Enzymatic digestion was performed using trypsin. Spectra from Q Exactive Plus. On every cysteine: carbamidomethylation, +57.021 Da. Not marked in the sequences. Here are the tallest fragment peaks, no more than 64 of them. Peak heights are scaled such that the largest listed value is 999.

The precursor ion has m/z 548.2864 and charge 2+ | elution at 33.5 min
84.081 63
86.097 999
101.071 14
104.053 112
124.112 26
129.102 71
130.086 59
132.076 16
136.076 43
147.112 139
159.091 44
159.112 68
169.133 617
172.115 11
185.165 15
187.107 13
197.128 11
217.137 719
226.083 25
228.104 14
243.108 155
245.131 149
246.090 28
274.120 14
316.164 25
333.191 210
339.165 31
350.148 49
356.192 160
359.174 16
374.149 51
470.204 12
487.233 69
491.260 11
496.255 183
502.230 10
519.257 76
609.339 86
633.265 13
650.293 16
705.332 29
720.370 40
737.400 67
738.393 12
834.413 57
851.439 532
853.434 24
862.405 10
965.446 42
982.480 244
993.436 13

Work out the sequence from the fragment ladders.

A precursor at m/z 548.2864 with charge 2+ means a neutral mass of 1094.558 Da.

y fragments, read from the C-terminus, starting with one water and one proton (19.018):
y1 147.112: +128.094 = K
y2 333.191: +186.079 = W
y3 496.255: +163.064 = Y
y4 609.339: +113.084 = L/I
y5 737.400: +128.061 = Q
y6 851.439: +114.039 = N
y7 982.480: +131.041 = M
MH+ exceeds the last y ion by 113.09, corresponding to L/I

Reading from the N-terminal end, the b series starts at a proton (1.007):
b2 245.131: +244.124 = a gap that could be F + P, or L/I + M
b3 359.174: +114.043 = N
b4 487.233: +128.059 = Q

The sequence assigned to this spectrum is IMNQLYWK, and its computed mass is 1094.558 Da. These steps cannot tell L from I.

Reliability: firm, 99%
Annotated peaks:
y_1: 147.11
y_2: 333.19
y_3: 496.26
y_4: 609.34
y_5: 737.40
y_6: 851.44
y_7: 982.48
b_2: 245.13
b_3: 359.17
b_4: 487.23
y_1-H2O: 129.10
y_1-NH3: 130.09
y_2-NH3: 316.16
y_5-NH3: 720.37
y_6-NH3: 834.41
y_7-NH3: 965.45
b_4-NH3: 470.20
a_2: 217.14
NQ internal: 243.11
MN internal: 246.09
YW internal: 350.15
NQL internal: 356.19
MNQ internal: 374.15
NQLY internal: 519.26
imm K-NH3: 84.08
imm L/I: 86.10
imm Q: 101.07
imm M: 104.05
imm Y: 136.08
imm W: 159.09